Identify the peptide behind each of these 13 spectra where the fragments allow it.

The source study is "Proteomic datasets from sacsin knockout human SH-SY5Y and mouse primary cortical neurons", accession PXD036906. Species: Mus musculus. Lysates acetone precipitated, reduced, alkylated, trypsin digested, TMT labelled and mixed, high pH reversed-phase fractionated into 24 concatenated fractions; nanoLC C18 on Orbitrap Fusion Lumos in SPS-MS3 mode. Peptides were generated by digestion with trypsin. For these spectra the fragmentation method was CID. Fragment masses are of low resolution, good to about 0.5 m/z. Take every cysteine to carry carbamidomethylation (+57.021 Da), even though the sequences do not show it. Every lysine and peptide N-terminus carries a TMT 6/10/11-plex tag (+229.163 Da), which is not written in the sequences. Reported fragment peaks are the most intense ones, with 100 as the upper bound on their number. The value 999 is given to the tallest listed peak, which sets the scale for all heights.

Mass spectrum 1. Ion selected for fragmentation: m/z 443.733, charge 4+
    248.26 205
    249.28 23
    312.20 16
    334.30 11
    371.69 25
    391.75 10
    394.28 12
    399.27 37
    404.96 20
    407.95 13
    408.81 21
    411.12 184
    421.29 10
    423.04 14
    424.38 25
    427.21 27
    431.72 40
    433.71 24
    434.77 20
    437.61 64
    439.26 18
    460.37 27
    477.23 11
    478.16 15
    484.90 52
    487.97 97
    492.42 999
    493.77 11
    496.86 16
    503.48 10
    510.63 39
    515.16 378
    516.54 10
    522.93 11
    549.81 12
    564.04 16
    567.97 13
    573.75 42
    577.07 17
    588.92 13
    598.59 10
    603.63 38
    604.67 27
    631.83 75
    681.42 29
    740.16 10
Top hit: TMDYLHSQGVVHR 99%
Marked peaks: 411.12: y3+ +VHR, 460.37: y8++, 631.83: b9++, 681.42: b10++ +V, 492.42: y4-H2O+

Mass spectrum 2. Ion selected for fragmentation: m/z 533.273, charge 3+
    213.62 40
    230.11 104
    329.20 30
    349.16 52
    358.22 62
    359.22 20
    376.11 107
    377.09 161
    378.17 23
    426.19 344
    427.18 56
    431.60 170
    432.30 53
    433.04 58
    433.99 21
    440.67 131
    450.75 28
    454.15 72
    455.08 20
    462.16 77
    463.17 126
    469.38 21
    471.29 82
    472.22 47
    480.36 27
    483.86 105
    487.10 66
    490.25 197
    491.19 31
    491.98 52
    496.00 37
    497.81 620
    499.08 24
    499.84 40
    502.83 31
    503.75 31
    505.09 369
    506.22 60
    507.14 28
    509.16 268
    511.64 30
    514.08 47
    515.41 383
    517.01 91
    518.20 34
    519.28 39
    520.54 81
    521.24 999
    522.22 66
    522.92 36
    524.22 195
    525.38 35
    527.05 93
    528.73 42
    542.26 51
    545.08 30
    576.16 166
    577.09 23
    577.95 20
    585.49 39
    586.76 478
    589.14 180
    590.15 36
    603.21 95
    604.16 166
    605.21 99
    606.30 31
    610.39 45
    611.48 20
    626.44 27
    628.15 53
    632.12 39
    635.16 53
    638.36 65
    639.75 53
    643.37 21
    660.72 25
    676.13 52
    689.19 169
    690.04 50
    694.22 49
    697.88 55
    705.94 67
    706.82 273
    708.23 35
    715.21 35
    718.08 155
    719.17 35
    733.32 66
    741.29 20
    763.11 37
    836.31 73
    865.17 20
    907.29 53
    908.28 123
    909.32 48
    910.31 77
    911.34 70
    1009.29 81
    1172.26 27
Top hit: DSLSTFEYPGPR 90%
Marked peaks: 329.20: y3+ +GPR, 426.19: y4+ +P, 589.14: y5+ +Y, 718.08: y6+ +E, 865.17: y7+ +F, 483.86: y8++ +T, 545.08: b3+ +DSL, 632.12: b4+ +S, 733.32: b5+ +T, 440.67: b6++ +F, 1009.29: b7+ +E, 505.09: b7++, 586.76: b8++ +Y, 431.60: b6-H2O++, 604.16: a4+, 427.18: y4+ 13C, 590.15: y5+ 13C, 719.17: y6+ 13C

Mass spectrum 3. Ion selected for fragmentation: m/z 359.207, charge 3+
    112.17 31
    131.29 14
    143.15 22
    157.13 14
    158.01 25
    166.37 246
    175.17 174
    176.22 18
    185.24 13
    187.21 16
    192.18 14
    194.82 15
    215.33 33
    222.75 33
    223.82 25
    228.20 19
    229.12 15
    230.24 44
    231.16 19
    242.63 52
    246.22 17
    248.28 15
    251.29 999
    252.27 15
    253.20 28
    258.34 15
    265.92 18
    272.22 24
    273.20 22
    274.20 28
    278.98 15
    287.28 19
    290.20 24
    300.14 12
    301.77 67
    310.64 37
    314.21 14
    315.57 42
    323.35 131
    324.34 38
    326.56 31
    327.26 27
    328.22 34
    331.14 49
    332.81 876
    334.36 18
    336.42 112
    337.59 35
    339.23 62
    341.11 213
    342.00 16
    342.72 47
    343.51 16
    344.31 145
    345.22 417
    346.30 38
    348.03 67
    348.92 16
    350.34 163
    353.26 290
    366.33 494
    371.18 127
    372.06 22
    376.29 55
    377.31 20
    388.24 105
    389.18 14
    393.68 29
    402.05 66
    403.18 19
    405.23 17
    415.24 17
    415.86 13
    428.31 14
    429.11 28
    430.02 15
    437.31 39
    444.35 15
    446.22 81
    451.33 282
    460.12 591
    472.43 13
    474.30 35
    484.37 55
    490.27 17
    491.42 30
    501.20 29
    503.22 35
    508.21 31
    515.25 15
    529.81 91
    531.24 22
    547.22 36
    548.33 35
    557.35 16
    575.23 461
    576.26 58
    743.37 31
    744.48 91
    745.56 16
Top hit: DTEIGRR 99%
Marked peaks: 175.17: y1+ +R, 331.14: y2+ +R, 166.37: y2++, 388.24: y3+ +G, 251.29: y4++ +I, 366.33: y6++ +TE, 345.22: b1+ +D, 446.22: b2+ +T, 575.23: b3+ +E, 451.33: b6++ +IGR, 371.18: y3-NH3+, 353.26: parent-H2O+++, 372.06: y3-NH3+ 13C, 389.18: y3+ 13C, 576.26: b3+ 13C

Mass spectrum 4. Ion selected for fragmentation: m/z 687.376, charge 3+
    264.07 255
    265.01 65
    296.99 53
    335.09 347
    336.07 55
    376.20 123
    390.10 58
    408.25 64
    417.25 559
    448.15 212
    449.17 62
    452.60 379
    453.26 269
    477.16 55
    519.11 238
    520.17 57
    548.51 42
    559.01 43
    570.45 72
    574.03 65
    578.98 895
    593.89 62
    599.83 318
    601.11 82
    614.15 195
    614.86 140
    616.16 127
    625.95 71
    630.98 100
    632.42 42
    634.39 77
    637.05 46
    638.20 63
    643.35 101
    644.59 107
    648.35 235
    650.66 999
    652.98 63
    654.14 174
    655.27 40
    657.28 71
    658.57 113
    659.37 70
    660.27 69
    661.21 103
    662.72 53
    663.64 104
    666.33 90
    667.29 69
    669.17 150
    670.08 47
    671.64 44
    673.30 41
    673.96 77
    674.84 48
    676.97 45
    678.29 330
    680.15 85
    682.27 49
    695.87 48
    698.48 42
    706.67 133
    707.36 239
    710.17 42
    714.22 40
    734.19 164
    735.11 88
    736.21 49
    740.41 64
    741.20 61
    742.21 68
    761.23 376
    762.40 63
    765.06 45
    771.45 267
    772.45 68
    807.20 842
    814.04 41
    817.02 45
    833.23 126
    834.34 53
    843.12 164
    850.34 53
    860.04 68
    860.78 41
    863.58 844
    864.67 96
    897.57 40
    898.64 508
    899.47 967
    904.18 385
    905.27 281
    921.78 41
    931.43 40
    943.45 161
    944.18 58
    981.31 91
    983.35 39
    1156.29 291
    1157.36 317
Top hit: AFTGQVAPAQVLEALCR 99%
Marked peaks: 335.09: y2+ +CR, 519.11: y4+ +AL, 648.35: y5+ +E, 761.23: y6+ +L, 1156.29: y10+, 578.98: y10++, 614.15: y11++ +A, 663.64: y12++ +V, 734.19: b5+, 833.23: b6+ +V, 417.25: b6++, 904.18: b7+ +A, 601.11: b10++ +PAQ, 650.66: b11++ +V, 707.36: b12++ +L, 771.45: b13++ +E, 863.58: b15++ +AL, 943.45: b16++ +C, 448.15: y3+ or b2+, 807.20: b14++ or y15++, 520.17: y4+ 13C, 735.11: b5+ 13C, 762.40: y6+ 13C, 834.34: b6+ 13C, 905.27: b7+ 13C

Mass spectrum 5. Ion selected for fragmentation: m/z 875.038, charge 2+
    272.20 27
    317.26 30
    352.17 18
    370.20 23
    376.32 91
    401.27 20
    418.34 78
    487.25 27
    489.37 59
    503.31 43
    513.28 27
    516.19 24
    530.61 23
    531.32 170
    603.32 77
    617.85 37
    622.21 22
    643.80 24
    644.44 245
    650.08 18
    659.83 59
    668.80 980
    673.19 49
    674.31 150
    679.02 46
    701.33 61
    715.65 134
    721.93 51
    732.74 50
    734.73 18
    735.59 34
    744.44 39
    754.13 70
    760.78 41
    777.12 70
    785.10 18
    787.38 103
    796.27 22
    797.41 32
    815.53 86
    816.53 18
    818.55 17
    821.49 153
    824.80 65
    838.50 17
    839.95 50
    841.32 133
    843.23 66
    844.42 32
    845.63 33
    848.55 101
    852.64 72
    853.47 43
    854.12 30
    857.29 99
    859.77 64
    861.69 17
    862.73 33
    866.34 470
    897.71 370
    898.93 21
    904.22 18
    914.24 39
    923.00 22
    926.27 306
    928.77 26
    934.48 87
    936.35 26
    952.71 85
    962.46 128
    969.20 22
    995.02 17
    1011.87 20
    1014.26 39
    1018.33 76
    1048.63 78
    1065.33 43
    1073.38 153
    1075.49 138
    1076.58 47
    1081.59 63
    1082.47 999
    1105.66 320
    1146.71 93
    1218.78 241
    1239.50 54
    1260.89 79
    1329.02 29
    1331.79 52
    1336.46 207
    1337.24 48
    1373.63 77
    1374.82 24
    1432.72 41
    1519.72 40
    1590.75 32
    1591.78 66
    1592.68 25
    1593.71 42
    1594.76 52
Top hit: STIIGNFIANLK 99%
Marked peaks: 376.32: y1+ +K, 489.37: y2+ +L, 603.32: y3+ +N, 674.31: y4+ +A, 787.38: y5+ +I, 1048.63: y7+ +NF, 1105.66: y8+ +G, 1218.78: y9+ +I, 1331.79: y10+ +I, 317.26: b1+ +S, 418.34: b2+ +T, 531.32: b3+ +I, 644.44: b4+ +I, 701.33: b5+ +G, 815.53: b6+ +N, 962.46: b7+ +F, 1075.49: b8+ +I, 1146.71: b9+ +A, 513.28: b3-H2O+, 797.41: b6-H2O+, 503.31: a3+, 934.48: y6+ or a7+, 866.34: parent-H2O++, 816.53: b6+ 13C, 1076.58: b8+ 13C

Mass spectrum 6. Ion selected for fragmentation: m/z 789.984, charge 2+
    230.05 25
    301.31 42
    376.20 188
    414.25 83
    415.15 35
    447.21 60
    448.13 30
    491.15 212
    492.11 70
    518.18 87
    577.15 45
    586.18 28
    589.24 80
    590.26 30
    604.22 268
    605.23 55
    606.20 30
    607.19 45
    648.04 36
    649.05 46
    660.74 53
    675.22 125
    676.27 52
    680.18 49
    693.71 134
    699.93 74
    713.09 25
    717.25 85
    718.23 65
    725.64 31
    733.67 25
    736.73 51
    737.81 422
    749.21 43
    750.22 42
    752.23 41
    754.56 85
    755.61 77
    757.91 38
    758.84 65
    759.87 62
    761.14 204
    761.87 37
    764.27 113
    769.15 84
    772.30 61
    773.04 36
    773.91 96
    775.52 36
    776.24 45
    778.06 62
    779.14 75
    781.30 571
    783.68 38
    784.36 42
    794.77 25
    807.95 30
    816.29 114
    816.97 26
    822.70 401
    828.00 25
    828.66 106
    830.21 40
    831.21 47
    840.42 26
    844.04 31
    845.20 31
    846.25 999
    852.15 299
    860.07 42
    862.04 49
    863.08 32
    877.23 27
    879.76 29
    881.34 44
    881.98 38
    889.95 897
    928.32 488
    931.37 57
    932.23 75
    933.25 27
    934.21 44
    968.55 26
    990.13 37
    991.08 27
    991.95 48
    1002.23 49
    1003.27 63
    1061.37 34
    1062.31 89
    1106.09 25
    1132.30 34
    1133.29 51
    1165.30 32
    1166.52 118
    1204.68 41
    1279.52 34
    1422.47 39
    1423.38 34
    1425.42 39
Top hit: ALYATLQAAAK 90%
Marked peaks: 376.20: y1+ +K, 447.21: y2+ +A, 518.18: y3+ +A, 589.24: y4+ +A, 717.25: y5+ +Q, 931.37: y7+ +TL, 414.25: b2+ +AL, 577.15: b3+ +Y, 749.21: b5+ +AT, 1061.37: b8+ +LQA, 590.26: y4+ 13C

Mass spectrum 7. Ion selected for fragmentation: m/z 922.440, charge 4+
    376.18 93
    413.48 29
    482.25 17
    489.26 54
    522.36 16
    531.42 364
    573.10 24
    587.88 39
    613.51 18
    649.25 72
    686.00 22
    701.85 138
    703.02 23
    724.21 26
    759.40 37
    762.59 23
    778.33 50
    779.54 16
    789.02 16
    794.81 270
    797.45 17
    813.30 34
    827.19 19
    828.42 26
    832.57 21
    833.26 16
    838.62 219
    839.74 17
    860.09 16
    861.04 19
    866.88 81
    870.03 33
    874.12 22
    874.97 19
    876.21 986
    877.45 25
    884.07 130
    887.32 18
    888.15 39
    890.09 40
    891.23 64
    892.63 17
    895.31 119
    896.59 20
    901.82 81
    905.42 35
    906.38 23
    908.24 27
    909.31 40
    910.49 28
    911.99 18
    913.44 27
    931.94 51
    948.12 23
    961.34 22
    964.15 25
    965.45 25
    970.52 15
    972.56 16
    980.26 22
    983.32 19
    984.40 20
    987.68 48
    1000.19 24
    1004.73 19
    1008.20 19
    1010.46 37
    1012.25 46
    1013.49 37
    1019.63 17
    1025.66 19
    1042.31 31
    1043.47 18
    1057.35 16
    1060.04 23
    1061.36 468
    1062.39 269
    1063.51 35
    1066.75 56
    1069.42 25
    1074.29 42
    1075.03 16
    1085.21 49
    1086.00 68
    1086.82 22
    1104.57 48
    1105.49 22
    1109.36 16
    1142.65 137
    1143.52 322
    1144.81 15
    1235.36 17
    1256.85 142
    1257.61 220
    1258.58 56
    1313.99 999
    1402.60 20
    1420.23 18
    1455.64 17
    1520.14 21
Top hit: YREFYQCDFDIAGQFDPMIPDAECLK 99%
Marked peaks: 376.18: y1+ +K, 489.26: y2+ +L, 649.25: y3+ +C, 778.33: y4+ +E, 1061.36: y7+ +PDA, 531.42: y7++, 1402.60: y10+ +PMI, 701.85: y10++, 884.07: b11++, 1142.65: b16++, 1256.85: b18++ +PM, 1313.99: b19++ +I, 1062.39: y7+ 13C

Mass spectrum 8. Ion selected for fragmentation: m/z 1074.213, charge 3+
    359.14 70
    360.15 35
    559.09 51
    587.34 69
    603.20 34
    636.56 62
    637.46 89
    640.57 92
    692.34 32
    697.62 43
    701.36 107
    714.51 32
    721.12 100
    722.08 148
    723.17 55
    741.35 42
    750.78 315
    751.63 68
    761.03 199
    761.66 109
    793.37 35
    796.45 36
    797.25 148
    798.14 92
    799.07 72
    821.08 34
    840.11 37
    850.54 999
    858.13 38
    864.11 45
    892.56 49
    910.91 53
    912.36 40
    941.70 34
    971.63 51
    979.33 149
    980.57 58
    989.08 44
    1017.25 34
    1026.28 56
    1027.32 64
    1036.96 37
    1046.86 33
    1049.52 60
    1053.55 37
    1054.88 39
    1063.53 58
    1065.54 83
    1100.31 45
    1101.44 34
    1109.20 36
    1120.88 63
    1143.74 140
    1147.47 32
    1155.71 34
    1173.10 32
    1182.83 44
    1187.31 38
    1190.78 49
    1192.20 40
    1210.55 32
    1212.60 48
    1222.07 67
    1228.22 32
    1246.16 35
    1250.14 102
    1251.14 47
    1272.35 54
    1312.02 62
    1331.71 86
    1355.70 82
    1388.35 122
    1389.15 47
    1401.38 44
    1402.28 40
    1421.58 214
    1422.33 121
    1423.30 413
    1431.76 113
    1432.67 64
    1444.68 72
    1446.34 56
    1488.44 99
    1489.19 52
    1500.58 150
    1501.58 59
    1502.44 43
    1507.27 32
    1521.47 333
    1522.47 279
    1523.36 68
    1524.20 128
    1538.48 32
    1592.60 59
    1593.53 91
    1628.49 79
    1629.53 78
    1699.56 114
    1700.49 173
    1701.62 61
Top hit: LMEPYYFVEVQAPADCVSAVYTVLAR 99%
Marked peaks: 359.14: y3+ +LAR, 559.09: y5+ +TV, 722.08: y6+ +Y, 979.33: y9+ +SAV, 1521.47: y14+, 761.03: y14++, 1592.60: y15+ +A, 797.25: y15++, 603.20: b3+ +LME, 1026.28: b6+ +PYY, 1272.35: b8+ +FV, 1401.38: b9+ +E, 701.36: b9++, 1500.58: b10+ +V, 750.78: b10++, 1628.49: b11+ +Q, 1699.56: b12+ +A, 850.54: b12++, 1250.14: b20++, 1331.71: b21++ +Y, 1431.76: b23++ +TV, 1488.44: b24++ +L, 1524.20: b25++ +A, 1422.33: b23-H2O++, 723.17: y6+ 13C, 1402.28: b9+ 13C, 1501.58: b10+ 13C, 1522.47: y14+ 13C, 1629.53: b11+ 13C

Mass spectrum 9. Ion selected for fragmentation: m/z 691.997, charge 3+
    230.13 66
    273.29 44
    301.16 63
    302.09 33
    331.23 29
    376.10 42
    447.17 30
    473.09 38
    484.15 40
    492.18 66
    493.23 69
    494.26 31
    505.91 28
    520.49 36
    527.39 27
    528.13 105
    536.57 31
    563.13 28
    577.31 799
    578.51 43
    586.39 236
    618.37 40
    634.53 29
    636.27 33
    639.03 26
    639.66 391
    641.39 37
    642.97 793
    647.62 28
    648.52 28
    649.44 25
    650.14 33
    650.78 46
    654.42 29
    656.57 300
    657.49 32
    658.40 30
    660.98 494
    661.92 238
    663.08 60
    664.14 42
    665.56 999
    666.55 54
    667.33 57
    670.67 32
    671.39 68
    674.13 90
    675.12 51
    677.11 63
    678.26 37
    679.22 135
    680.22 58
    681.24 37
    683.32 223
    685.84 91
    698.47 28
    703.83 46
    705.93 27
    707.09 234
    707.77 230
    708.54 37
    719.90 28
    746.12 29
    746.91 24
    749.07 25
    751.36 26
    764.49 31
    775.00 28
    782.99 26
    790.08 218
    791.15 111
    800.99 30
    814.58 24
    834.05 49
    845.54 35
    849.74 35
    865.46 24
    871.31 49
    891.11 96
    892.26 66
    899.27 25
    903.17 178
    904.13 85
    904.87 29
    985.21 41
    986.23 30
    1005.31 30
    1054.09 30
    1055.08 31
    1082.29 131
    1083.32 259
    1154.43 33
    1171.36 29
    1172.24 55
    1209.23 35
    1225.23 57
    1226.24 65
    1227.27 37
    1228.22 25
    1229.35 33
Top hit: SGDVYSFSVLEPDGCGR 90%
Marked peaks: 660.98: y6+, 790.08: y7+ +E, 903.17: y8+ +L, 1171.36: b9+, 586.39: b9++, 642.97: b10++ +L, 707.09: b11++ +E, 577.31: b9-H2O++, 528.13: b8-H2O++ or b8-NH3++, 685.84: parent-H2O+++, 661.92: y6+ 13C, 791.15: y7+ 13C, 904.13: y8+ 13C

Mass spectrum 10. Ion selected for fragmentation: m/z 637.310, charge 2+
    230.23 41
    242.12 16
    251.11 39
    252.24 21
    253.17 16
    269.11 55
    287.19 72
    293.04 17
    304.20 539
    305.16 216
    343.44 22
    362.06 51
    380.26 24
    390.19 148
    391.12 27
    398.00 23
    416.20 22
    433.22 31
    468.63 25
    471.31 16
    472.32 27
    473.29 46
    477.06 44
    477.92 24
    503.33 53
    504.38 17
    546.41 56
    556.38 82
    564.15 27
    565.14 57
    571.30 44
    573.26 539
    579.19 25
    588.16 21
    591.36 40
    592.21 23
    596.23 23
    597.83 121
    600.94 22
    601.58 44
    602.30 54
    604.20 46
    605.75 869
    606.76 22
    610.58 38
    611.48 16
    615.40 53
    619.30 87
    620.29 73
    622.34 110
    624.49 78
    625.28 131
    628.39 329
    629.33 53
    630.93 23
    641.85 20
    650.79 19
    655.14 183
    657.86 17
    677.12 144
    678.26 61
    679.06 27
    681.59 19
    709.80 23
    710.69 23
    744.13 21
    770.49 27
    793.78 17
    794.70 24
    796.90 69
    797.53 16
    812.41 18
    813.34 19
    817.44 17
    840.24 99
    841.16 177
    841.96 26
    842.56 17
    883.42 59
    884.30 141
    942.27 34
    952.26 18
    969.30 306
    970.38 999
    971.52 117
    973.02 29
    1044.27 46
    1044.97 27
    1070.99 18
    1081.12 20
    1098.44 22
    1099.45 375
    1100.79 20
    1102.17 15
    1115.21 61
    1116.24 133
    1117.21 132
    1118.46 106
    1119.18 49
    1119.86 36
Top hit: GMM[Oxidation]YLEER 50% or GM[Oxidation]MYLEER 35% or CSSLYEER with an M+1 precursor 10%
Marked peaks for the leading candidate: 304.20: y2+ +ER, 433.22: y3+ +E, 287.19: b1+ +G, 565.14: b3+ +MM[Oxidation], 841.16: b5+ +YL, 970.38: b6+ +E, 1099.45: b7+ +E, 416.20: y3-NH3+, 390.19: a2+, 628.39: parent-H2O++, 841.96: b5+ 13C, 971.52: b6+ 13C

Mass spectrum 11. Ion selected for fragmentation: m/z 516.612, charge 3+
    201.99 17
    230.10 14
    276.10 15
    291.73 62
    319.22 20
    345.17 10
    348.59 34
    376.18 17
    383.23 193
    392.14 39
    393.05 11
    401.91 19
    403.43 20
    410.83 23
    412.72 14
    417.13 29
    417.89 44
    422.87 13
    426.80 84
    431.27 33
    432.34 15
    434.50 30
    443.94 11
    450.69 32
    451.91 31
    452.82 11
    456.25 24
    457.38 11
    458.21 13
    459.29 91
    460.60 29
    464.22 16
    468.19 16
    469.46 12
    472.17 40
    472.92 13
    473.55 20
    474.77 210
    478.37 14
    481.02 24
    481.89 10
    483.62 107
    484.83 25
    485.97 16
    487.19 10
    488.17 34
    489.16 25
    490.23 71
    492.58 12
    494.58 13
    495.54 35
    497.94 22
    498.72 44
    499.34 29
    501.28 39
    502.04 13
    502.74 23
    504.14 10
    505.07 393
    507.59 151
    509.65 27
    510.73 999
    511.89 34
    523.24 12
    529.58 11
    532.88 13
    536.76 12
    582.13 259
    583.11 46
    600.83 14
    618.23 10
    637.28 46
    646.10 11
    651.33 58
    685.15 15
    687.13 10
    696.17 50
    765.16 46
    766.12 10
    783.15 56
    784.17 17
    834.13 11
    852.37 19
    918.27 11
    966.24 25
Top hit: FIFQSNPYFR 99%
Marked peaks: 582.13: y4+, 696.17: y5+ +N, 348.59: y5++, 783.15: y6+ +S, 392.14: y6++, 456.25: y7++ +Q, 490.23: b2+ +FI, 637.28: b3+ +F, 426.80: b5++ +QS, 483.62: b6++ +N, 472.17: b2-H2O+, 474.77: b6-H2O++, 383.23: y6-H2O++ or b4++, 510.73: parent-H2O+++, 583.11: y4+ 13C, 784.17: y6+ 13C

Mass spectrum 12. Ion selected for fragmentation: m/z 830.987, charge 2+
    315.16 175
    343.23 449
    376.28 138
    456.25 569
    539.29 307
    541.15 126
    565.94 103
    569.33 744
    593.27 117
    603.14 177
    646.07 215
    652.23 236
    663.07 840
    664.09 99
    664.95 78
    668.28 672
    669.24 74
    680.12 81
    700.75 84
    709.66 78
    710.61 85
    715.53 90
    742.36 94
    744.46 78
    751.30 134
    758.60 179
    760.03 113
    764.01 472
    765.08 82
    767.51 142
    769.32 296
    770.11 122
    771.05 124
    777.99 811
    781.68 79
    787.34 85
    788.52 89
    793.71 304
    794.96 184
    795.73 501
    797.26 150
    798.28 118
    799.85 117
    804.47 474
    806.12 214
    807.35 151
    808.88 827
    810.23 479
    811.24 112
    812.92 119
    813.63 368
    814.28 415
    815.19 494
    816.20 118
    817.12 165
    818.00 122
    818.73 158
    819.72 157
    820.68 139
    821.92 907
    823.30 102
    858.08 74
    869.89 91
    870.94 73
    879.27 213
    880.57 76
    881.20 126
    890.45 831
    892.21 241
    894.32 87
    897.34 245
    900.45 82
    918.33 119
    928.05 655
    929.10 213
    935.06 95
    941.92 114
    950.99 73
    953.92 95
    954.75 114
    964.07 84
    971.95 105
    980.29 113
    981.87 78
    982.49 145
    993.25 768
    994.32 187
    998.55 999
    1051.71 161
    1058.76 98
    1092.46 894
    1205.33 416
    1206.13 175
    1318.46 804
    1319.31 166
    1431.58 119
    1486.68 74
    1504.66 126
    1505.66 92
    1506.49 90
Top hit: ILIVTQTPPYMR 99%
Marked peaks: 565.94: y4+, 663.07: y5+ +P, 764.01: y6+ +T, 892.21: y7+ +Q, 993.25: y8+ +T, 1092.46: y9+ +V, 1205.33: y10+ +I, 603.14: y10++, 1318.46: y11+ +L, 343.23: b1+ +I, 456.25: b2+ +L, 569.33: b3+ +I, 668.28: b4+ +V, 769.32: b5+ +T, 897.34: b6+ +Q, 998.55: b7+ +T, 1486.68: b11+, 646.07: y5-NH3+, 751.30: b5-H2O+, 880.57: b6-NH3+, 315.16: a1+, 541.15: a3+, 821.92: parent-H2O++, 664.09: y5+ 13C, 669.24: b4+ 13C, 765.08: y6+ 13C, 994.32: y8+ 13C, 1206.13: y10+ 13C, 1319.31: y11+ 13C

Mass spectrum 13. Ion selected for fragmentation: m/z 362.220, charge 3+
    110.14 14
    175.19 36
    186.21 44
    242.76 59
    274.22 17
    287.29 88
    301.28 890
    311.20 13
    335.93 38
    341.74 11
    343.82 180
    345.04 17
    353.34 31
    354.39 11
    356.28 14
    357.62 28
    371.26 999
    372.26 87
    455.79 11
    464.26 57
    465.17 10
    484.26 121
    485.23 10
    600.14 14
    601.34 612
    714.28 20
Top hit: YAHIPVR 99%
Marked peaks: 175.19: y1+ +R, 274.22: y2+ +V, 371.26: y3+ +P, 186.21: y3++, 484.26: y4+ +I, 242.76: y4++, 464.26: b2+ +YA, 601.34: b3+ +H, 301.28: b3++, 714.28: b4+ +I, 357.62: b4++, 353.34: y3-H2O+, 354.39: y3-H2O+ 13C, 372.26: y3+ 13C, 465.17: b2+ 13C, 485.23: y4+ 13C